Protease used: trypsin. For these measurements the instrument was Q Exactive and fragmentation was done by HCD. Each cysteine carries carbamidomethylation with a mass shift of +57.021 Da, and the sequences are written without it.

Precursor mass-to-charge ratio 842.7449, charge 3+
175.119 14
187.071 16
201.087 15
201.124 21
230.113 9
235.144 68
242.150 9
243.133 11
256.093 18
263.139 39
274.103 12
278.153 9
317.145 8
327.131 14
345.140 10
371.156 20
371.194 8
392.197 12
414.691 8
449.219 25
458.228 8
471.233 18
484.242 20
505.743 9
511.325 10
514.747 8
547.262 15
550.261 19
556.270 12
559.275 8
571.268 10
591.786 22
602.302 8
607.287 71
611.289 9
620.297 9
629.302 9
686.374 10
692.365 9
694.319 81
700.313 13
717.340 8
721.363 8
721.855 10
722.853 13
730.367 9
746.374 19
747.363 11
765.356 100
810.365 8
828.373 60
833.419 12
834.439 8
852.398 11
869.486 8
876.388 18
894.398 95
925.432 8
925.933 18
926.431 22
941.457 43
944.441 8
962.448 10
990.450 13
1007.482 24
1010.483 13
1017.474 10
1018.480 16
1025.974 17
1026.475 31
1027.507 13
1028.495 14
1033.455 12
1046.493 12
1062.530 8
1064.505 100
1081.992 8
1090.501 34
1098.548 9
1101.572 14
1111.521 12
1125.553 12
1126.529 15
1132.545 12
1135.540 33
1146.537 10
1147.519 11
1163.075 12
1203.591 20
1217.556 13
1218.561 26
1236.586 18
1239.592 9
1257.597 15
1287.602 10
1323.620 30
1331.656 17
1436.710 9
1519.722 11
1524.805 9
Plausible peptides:
1. VYP(ox)AADLSEQISTAGLEASGTGNMK	more likely than not, 70%
Assignments:
y2	278.153
y3	392.197
y4	449.219
y5	550.261
y6	607.287
y7	694.319
y8	765.356
y9	894.398
y10	1007.482
y11	1064.505
y12	1135.540
y13	1236.586
y14	1323.620
y15	1436.710
y23²⁺	1132.545
b2	263.139
b7	746.374
b9	962.448
b10	1090.501
b11	1203.591
b15	1519.722
y9-H2O	876.388
y10-NH3	990.450
y11-H2O	1046.493
y12-H2O²⁺	559.275
b9-H2O	944.441
a2	235.144
int. AD	187.071
int. EA	201.087
int. LS	201.124
int. TAG	230.113
int. QI	242.150
int. LE	243.133
int. STAG	317.145
int. SEQ-H2O	327.131
int. SEQ	345.140
int. P(ox)AAD	371.156
int. EQI	371.194
int. LSEQ	458.228
int. P(ox)AADL	484.242